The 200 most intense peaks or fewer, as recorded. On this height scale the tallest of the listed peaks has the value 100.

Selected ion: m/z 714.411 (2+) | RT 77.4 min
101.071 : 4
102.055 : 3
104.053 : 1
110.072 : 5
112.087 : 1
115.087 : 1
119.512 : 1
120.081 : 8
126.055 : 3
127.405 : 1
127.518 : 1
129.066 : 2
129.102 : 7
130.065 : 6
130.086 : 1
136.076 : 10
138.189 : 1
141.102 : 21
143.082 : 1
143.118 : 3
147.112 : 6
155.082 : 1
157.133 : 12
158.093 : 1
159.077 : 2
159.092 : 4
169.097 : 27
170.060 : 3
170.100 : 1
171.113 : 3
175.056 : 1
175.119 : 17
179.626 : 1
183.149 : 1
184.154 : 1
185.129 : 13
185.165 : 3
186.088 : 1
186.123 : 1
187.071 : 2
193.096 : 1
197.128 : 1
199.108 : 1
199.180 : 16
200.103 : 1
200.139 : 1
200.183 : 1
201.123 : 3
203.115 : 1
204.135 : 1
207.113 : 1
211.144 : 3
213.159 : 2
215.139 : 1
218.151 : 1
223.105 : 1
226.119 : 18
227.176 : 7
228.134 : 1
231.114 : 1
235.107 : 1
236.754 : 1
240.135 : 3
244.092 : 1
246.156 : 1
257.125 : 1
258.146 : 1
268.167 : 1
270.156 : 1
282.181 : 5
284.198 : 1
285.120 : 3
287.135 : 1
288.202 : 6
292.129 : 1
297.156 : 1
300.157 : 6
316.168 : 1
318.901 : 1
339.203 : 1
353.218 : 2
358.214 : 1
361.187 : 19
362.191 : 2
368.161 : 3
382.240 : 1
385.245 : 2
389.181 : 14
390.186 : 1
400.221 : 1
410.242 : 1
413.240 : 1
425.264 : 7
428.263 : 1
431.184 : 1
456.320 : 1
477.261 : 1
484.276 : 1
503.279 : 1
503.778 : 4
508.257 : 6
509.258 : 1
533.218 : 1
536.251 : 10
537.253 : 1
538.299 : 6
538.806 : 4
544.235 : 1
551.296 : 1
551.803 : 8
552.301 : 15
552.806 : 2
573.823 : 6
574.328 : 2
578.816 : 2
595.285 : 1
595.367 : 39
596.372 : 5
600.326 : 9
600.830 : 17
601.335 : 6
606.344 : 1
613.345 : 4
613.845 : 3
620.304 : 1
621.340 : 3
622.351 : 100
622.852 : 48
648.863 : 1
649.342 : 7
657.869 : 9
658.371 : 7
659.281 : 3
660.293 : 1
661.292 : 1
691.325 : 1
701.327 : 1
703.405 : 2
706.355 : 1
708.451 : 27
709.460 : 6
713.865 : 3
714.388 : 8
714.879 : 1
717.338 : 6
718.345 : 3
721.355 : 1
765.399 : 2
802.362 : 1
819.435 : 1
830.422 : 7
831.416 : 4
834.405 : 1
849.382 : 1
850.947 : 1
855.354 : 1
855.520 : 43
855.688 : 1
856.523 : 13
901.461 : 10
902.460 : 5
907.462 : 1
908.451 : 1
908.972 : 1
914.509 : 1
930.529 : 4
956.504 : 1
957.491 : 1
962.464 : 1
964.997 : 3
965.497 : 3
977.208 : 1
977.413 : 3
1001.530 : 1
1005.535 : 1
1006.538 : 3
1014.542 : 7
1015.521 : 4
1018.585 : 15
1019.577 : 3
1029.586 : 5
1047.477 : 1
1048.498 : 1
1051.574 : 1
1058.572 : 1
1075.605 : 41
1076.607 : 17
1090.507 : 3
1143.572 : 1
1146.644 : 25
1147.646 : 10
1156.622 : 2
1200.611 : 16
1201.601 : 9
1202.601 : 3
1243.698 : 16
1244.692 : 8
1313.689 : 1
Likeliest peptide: LAPAGYFIGLHIR
How sure: very strong, 99%
Competing matches: none in contention
Chemical formula: C69H106N18O15
Calculated mass: 1426.8085 Da
Cleavages seen: 11 of 12
From protein: Transcriptional regulator, LuxR family (Pden_0786, A1B054)
Labelled peaks: AG-CO internal (101.071) | immonium H (110.072) | immonium R-NH3 (112.087) | immonium F (120.081) | AG internal (129.066) | immonium Y (136.076) | AP-CO internal (141.102) | IG-CO internal (143.118) | a2 (157.133) | y1-NH3 (158.093) | AP internal (169.097) | AP internal isotope (170.100) | IG internal (171.113) | y1 (175.119) | b2 (185.129) | PAG internal (226.119) | APA internal (240.135) | b3 (282.181) | IGL internal (284.198) | y2 (288.202) | AGY internal (292.129) | APAG internal (297.156) | b4 (353.218) | GYF internal (368.161) | PAGY internal (389.181) | PAGY internal isotope (390.186) | b5 (410.242) | y3 (425.264) | y7^2+ (428.263) | PAGYF internal (536.251) | PAGYF internal isotope (537.253) | y10^2+ (573.823) | y10^2+ isotope (574.328) | y5 (595.367) | y5 isotope (596.372) | y11^2+ (622.351) | y11^2+ isotope (622.852) | y12^2+ (657.869) | y12^2+ isotope (658.371) | y6 (708.451) | y6 isotope (709.460) | y7 (855.520) | y7 isotope (856.523) | y8 (1018.585) | y9-NH3 (1058.572) | y9 (1075.605) | y9 isotope (1076.607) | y10 (1146.644) | y10 isotope (1147.646) | y11 (1243.698) | y11 isotope (1244.692)

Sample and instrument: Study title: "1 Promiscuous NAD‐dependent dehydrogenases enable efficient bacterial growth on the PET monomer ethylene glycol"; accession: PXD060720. The specimen is from Paracoccus denitrificans SD1. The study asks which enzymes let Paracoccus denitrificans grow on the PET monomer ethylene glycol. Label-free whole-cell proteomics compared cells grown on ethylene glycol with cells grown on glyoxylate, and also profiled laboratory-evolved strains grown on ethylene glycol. Conditions of this sample: material: cells. The peptides come from proteins digested with trypsin. Instrument = Orbitrap Exploris 480; fragmentation = HCD.